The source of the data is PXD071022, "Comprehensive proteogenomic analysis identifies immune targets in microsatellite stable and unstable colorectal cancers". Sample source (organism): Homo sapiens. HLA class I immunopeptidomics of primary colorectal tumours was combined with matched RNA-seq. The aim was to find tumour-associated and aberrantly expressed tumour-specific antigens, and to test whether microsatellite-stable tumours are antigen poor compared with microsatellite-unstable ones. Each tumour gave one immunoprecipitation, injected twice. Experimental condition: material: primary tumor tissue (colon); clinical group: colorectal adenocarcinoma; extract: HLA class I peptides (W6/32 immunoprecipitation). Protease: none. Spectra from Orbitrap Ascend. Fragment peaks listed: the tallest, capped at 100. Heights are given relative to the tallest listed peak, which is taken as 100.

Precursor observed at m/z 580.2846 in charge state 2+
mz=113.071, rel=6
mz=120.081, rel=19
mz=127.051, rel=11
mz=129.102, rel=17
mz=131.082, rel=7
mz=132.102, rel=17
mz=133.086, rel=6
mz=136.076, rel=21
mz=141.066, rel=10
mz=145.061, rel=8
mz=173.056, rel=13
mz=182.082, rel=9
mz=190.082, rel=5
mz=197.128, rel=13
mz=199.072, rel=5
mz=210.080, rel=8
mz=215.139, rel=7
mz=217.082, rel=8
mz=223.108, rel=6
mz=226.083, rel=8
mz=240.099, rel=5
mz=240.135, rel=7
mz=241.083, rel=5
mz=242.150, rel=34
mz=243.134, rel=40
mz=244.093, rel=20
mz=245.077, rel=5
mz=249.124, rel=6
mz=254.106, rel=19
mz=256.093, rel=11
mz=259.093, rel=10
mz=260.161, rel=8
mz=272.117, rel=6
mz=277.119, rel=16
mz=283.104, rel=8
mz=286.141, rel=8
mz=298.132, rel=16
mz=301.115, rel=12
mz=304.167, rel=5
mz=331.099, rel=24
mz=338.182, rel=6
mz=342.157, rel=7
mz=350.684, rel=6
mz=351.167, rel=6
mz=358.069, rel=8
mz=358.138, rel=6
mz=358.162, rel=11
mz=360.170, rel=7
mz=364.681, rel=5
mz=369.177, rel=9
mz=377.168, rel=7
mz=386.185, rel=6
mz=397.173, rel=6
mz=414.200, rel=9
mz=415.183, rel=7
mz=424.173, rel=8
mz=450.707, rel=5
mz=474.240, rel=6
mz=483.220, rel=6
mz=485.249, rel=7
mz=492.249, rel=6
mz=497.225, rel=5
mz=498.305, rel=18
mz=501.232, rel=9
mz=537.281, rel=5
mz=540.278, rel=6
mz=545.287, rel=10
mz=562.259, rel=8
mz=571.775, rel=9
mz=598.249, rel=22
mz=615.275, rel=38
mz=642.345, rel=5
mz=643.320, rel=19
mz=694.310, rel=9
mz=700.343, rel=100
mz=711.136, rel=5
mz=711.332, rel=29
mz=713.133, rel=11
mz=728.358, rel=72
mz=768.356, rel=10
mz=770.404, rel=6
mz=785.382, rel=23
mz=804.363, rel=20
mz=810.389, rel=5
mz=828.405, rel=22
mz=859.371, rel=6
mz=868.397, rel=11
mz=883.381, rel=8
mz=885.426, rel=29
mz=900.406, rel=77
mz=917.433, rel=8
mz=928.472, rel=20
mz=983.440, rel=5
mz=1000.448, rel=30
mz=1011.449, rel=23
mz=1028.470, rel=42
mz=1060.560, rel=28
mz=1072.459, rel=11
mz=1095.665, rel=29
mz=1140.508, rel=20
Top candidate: KENENIGDQL (confidence 0.99)
Formula: C47H78N14O20 | Intensity explained: 38% | Cleavages seen: 6 of 9 | Protein: Golgin subfamily B member 1 (GOLGB1, Q14789) | Location: 1224-1233 | Neutral mass: 1158.555 Da | Order not shown by the fragments: K1-E4
Annotated peaks:
132.102,y_1
240.135,b_2-H2O
242.150,y_2-H2O
243.134,y_2-NH3
260.161,y_2
286.141,int(IGD)
301.115,int(GDQ)
358.138,int(NEN)
358.162,y_3-NH3
364.681,b_6²⁺
414.200,y_4-H2O
415.183,y_4-NH3
450.707,b_8²⁺
483.220,b_4-H2O
501.232,b_4
571.775,prec-NH3²⁺
598.249,b_5-NH3
615.275,b_5
711.332,b_6-NH3
728.358,b_6
768.356,b_7-NH3
785.382,b_7
883.381,b_8-NH3
900.406,b_8
1011.449,b_9-NH3
1028.470,b_9
Likely co-fragmented peptide: GTDGQGGTFRY [z=2] - y_1 182.082, y_2 338.182, y_3 485.249, y_5 643.320, y_6 700.343, y_7 828.405, y_8 885.426, y_9 1000.448